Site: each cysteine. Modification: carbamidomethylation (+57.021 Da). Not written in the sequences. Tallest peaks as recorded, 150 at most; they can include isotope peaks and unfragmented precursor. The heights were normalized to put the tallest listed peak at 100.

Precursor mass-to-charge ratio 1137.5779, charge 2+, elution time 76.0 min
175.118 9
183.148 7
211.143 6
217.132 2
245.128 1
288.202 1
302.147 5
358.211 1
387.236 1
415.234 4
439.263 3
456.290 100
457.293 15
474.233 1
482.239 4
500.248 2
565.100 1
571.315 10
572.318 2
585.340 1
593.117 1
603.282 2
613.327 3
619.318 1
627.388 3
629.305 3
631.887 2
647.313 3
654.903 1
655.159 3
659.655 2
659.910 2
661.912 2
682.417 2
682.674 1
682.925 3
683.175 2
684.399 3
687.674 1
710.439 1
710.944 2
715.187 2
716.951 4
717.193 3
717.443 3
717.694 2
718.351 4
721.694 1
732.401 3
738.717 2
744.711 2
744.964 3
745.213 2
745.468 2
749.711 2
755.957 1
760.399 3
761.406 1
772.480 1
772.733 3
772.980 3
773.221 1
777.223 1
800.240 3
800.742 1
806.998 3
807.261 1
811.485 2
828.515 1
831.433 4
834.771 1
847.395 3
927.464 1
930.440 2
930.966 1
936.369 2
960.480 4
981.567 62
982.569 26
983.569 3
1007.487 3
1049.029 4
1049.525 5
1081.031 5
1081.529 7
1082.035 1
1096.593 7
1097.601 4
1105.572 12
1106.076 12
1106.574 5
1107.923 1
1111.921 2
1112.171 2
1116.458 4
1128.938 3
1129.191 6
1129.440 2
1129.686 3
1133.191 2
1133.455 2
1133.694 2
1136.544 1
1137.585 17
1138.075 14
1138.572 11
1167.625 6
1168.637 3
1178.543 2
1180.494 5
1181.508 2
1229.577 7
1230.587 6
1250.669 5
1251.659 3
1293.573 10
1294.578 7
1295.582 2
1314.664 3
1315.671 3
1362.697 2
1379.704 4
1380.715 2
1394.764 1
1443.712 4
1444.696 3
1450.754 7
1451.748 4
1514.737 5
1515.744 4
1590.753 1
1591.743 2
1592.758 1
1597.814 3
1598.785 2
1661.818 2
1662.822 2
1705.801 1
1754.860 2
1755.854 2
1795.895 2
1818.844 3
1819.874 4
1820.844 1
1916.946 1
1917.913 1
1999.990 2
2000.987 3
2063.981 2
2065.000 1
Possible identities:
1) IPFGPTFAEM[+15.9949]ADPSLIDPALR: 0.99
Formula: C104H160N24O31S | Monoisotopic mass: 2273.1402 Da | Mass error: +0.5 ppm | Bonds covered: 16 of 20 | Protein match: Pyridoxal-5'-phosphate-dependent enzyme, beta subunit (Moth_2000, Q2RGZ3) | Position in protein: 5-25
Interpreted peaks:
mz,ion
175.118,y1
183.148,a2
211.143,b2
217.132,PF-28 internal
245.128,PF internal
288.202,y2
302.147,PFG internal
358.211,b3
387.236,a4
415.234,b4
439.263,y4-17
456.290,y4
457.293,y4 iso1
500.248,PFGPT internal
571.315,y5
572.318,y5 iso1
585.340,a6
613.327,b6
647.313,PFGPTF internal
684.399,y6
732.401,a7
760.399,b7
761.406,b7 iso1
831.433,b8
960.480,b9
981.567,y9
982.569,y9 iso1
983.569,y9 iso2
1049.029,y20-64(2+)
1049.525,y20-64(2+) iso1
1081.031,y20(2+)
1081.529,y20(2+) iso1
1082.035,y20(2+) iso2
1096.593,y10
1097.601,y10 iso1
1105.572,prec-64(2+)
1106.076,prec-64(2+) iso1
1106.574,prec-64(2+) iso2
1167.625,y11
1168.637,y11 iso1
1178.543,b11
1229.577,b12-64
1230.587,b12-64 iso1
1250.669,y12-64
1293.573,b12
1294.578,b12 iso1
1295.582,b12 iso2
1314.664,y12
1315.671,y12 iso1
1379.704,y13-64
1380.715,y13-64 iso1
1443.712,y13
1450.754,y14-64
1451.748,y14-64 iso1
1514.737,y14
1515.744,y14 iso1
1590.753,b15
1597.814,y15-64
1661.818,y15
1662.822,y15 iso1
1754.860,b17-64
1755.854,b17-64 iso1
1818.844,b17
1916.946,y18
1999.990,y19-64
2000.987,y19-64 iso1
2063.981,y19
2065.000,y19 iso1

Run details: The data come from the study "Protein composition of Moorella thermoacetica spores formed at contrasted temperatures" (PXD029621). Sample from Moorella thermoacetica ATCC 39073. Conditions of this sample: strain: ATCC 39073; material: spores; treatment: sporulation at 55 °C; medium: meat liver agar; extract: total spore protein extract. The sample was digested using trypsin. Note that the data were acquired on Exactive Plus with HCD fragmentation.